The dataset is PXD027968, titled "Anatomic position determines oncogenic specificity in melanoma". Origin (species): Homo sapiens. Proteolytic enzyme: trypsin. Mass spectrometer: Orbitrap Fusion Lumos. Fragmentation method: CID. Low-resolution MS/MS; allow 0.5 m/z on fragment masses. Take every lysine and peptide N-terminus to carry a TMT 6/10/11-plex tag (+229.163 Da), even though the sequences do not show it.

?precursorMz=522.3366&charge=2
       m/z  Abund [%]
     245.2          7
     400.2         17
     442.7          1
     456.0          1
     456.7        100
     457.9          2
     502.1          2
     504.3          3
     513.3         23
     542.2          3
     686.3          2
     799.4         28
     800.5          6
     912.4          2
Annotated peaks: y5 502.1, precursor-H2O^2 513.3, b3 542.2, b6 799.4, b6 iso1 800.5, b7 912.4
Proposed peptide: QLASGLLL (0.99)
Mods: only the fixed ones | Monoisotopic mass: 1042.6589 Da | Error: -0.3 ppm | Matched intensity: 32% | Cleavages seen: 3 of 7 | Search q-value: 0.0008 | Species: Homo sapiens | Observed mass: 1042.659 Da | Specificity: one end was not made by the enzyme